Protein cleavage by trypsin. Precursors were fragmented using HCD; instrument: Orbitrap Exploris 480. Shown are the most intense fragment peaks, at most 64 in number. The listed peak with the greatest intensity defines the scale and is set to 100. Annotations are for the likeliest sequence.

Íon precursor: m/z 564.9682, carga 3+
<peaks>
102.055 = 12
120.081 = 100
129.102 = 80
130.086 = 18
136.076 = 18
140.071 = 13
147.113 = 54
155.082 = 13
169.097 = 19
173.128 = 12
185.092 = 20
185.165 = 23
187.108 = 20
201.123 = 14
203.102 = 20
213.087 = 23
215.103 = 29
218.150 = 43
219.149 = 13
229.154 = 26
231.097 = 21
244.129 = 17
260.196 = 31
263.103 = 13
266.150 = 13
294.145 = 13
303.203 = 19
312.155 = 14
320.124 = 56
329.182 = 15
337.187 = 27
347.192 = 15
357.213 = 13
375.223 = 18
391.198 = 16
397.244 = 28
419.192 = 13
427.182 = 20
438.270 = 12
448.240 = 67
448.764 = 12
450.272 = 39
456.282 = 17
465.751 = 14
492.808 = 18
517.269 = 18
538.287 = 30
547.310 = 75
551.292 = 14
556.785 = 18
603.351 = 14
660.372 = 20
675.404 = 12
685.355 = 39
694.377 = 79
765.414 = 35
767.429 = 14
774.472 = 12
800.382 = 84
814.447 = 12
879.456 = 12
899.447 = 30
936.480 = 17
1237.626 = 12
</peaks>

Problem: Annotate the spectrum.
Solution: {"147.113": "y1 +K", "218.150": "y2 +A", "347.192": "y3 +E", "448.240": "y4 +T", "547.310": "y5 +V", "694.377": "y6 +F", "765.414": "y7 +A", "879.456": "y8 +N", "936.480": "y9 +G", "517.269": "y10 2+ +P", "1237.626": "y12 +FG", "215.103": "b2 +VD", "456.282": "b4 +KI", "603.351": "b5 +F", "660.372": "b6 +G", "814.447": "b8 +PG", "129.102": "y1-H2O", "130.086": "y1-NH3", "201.123": "y2-NH3", "329.182": "y3-H2O", "438.270": "b4-H2O", "187.108": "a2", "155.082": "int. GP", "244.129": "int. DK", "357.213": "int. DKI", "102.055": "imm. E", "120.081": "imm. F"}

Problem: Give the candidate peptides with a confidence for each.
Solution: VDKIFGPGNAFVTEAK
Est. probability: 99%
Further peaks fit a co-eluting peptide: ETVDFYDLK, charge 2, m/z 565.27; its peaks: b2 231.097, y2 260.196, y3 375.223, y4 538.287, y5 685.355, y6 800.382, y7 899.447